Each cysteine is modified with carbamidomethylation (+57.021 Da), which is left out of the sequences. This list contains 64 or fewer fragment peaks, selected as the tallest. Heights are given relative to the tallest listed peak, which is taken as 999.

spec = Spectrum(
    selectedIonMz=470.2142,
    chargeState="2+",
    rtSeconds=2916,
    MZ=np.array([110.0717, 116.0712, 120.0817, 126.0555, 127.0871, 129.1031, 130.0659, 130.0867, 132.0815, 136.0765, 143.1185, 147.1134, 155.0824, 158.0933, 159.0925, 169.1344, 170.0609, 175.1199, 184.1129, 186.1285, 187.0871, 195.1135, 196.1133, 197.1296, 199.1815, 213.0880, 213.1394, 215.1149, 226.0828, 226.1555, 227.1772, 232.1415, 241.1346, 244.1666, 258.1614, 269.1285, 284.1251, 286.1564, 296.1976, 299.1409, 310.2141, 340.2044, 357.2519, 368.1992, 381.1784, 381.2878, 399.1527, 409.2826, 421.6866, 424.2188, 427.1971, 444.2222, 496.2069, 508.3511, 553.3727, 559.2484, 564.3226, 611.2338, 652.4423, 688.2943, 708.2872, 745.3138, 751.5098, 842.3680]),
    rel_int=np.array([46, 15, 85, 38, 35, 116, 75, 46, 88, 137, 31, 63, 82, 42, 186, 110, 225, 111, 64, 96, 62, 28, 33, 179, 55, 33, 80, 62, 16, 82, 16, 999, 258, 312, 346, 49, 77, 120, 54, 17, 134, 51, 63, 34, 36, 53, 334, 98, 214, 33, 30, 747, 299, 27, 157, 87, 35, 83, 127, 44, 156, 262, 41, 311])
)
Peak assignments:
| m/z | ion |
|---|---|
| 175.1199 | y1 |
| 232.1415 | y2 |
| 444.2222 | y4 |
| 559.2484 | y5 |
| 688.2943 | y6 |
| 745.3138 | y7 |
| 842.3680 | y8 |
| 421.6866 | y8^2 |
| 195.1135 | b2 |
| 381.1784 | b4 |
| 496.2069 | b5 |
| 708.2872 | b7 |
| 158.0933 | y1-NH3 |
| 215.1149 | y2-NH3 |
| 427.1971 | y4-NH3 |
| 127.0871 | internal PG-CO |
| 155.0824 | internal PG |
| 213.0880 | internal DP |
| 284.1251 | internal PGE |
| 399.1527 | internal PGED |
| 611.2338 | internal PGEDPD |
Top hit: PPGEDPDGR, near certain
PTMs: none; Molecular formula: C38H58N12O16; Theoretical neutral mass: 938.4094 Da; Mass error: +4.8 ppm; Explained intensity: 51%; Bonds covered: 7 of 8; Protein's organism: Homo sapiens; Precursor neutral mass: 938.414 Da; Residues whose order the peaks leave open: P6-D7

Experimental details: Species of origin: Homo sapiens. The experiment used HCD for fragmentation.